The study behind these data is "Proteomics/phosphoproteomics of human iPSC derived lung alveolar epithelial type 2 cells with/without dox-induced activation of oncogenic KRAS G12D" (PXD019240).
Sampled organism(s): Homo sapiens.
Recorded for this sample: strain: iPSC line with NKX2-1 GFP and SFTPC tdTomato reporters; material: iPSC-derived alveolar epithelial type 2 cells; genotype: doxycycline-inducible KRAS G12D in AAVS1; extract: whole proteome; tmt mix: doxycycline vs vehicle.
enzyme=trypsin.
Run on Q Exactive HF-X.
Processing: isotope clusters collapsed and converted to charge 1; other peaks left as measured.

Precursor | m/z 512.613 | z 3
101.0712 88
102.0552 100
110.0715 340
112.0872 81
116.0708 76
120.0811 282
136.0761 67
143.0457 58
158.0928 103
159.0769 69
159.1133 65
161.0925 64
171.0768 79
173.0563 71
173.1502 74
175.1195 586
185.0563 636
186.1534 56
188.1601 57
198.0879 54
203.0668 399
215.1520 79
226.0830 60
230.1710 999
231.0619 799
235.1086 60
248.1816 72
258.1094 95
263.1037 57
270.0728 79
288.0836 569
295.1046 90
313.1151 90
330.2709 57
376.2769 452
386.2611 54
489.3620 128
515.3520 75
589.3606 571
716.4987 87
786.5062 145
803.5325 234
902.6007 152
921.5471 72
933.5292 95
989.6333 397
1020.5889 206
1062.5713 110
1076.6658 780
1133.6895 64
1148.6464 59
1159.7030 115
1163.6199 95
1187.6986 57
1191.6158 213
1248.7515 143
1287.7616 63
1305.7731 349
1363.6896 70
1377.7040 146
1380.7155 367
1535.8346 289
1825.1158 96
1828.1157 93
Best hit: DDGATSSVSALK(+229.16)R (99%)
PTMs: a TMT 6/10/11-plex tag on K12
Calculated mass: 1534.8154 Da
Matched intensity: 58%
Protein match: DNA polymerase epsilon catalytic subunit A (POLE, Q07864)
Protein positions: 22-34
Taxon: Homo sapiens
Residues whose order the peaks leave open: A10-K12
Explained peaks: 112.0872 imm R-NH3, 158.0928 y1-NH3, 159.0769 int(SA), 173.0563 int(DG), 175.1195 y1, 203.0668 a2, 230.1710 whole tag, 231.0619 b2, 270.0728 b3-H2O, 288.0836 b3, 515.3520 y2-NH3, 589.3606 y9++, 716.4987 y4, 786.5062 y5-NH3, 803.5325 y5, 902.6007 y6, 989.6333 y7, 1076.6658 y8, 1159.7030 y9-H2O, 1248.7515 y10, 1287.7616 y11-H2O, 1305.7731 y11, 1535.8346 precursor